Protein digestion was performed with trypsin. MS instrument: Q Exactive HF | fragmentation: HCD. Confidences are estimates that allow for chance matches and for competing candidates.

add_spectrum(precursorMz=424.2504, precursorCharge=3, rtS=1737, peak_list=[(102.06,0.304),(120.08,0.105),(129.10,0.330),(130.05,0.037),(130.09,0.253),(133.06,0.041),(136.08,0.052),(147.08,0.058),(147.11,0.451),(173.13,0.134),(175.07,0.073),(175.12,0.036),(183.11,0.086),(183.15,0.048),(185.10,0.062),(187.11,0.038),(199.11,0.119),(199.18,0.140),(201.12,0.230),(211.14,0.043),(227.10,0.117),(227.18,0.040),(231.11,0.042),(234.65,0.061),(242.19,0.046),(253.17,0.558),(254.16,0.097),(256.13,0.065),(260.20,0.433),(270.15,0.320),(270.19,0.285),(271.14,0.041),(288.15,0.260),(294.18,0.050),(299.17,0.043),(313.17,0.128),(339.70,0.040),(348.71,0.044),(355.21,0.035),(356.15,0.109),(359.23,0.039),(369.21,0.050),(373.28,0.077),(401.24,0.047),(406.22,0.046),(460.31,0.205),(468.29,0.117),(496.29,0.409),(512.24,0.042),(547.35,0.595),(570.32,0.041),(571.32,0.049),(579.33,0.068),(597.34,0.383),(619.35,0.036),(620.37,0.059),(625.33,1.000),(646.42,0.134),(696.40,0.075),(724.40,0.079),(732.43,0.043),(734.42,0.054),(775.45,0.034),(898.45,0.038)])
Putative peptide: IRPEEVSSIIK
Chance of being right: 0.99
Runners-up: none
Modified residues: none; Intensity explained: 87%; Bond coverage: 9 of 10; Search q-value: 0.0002; Precursor neutral mass: 1269.729 Da; Peptide ends: one end was not made by the enzyme; Residues the ladder does not order: P3-E4
Identified fragments: {"immonium E": 102.06, "y1-H2O": 129.10, "y1-NH3": 130.09, "internal-SS-CO": 147.08, "y1": 147.11, "internal-SI-CO": 173.13, "internal-SS": 175.07, "b3-H2O 2+": 175.12, "internal-SI-H2O": 183.11, "internal-VS": 187.11, "internal-PE-CO": 199.11, "internal-II-CO": 199.18, "internal-SI": 201.12, "internal-PE": 227.10, "internal-II": 227.18, "y2-H2O": 242.19, "b2-NH3": 253.17, "y2": 260.20, "internal-SSI-H2O": 270.15, "b2": 270.19, "internal-SSI": 288.15, "b5 2+": 313.17, "internal-PEE": 356.15, "y3": 373.28, "internal-SSII": 401.24, "b7 2+": 406.22, "y4": 460.31, "a4": 468.29, "b4": 496.29, "internal-RPEE": 512.24, "y5": 547.35, "y10-H2O 2+": 570.32, "y10 2+": 579.33, "a5": 597.34, "b5": 625.33, "y6": 646.42, "a6": 696.40, "b6": 724.40, "y7": 775.45, "b8": 898.45}